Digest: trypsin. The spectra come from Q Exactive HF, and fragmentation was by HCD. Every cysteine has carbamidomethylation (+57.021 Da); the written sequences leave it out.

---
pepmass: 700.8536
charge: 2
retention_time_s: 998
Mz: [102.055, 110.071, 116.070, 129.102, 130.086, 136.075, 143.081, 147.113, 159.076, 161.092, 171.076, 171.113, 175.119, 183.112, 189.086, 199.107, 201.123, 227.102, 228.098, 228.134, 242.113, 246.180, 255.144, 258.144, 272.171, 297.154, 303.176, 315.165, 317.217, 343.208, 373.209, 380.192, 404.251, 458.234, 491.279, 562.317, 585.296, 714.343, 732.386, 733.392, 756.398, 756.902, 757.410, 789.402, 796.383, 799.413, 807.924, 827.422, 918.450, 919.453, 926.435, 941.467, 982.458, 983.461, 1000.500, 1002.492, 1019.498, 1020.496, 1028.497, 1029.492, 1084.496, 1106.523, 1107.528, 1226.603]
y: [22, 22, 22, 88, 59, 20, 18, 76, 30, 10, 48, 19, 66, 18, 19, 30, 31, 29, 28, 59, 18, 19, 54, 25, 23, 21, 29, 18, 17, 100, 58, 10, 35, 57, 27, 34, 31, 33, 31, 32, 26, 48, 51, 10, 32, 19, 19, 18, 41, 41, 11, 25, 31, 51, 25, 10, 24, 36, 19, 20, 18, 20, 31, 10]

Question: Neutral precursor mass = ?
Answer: 1399.693 Da, the result of (m/z minus 1.00728) times 2.

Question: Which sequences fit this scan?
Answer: RLEADEINSPEK (confidence 99%)

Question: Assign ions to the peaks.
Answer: y1-H2O at 129.10, y1 at 147.11, y1-NH3 at 130.09, y3 at 373.21, b6 at 714.34, b10-H2O at 1107.53, b5 at 585.30, a9 at 1000.50, y2-H2O at 258.14, b8 at 941.47, immonium E at 102.06, b9 iso1 at 1029.49, b9 at 1028.50, b7 at 827.42, y9 at 1002.49, y11-H2O at 1226.60
Further peaks fit a co-eluting peptide: GGLSTGESM[Oxidation]ASSAVK/2 at m/z 699.33, with b3 at 228.13, y2 at 246.18, b4 at 315.17, y3 at 317.22, y4 at 404.25, y5 at 491.28, y6 at 562.32, y8 at 796.38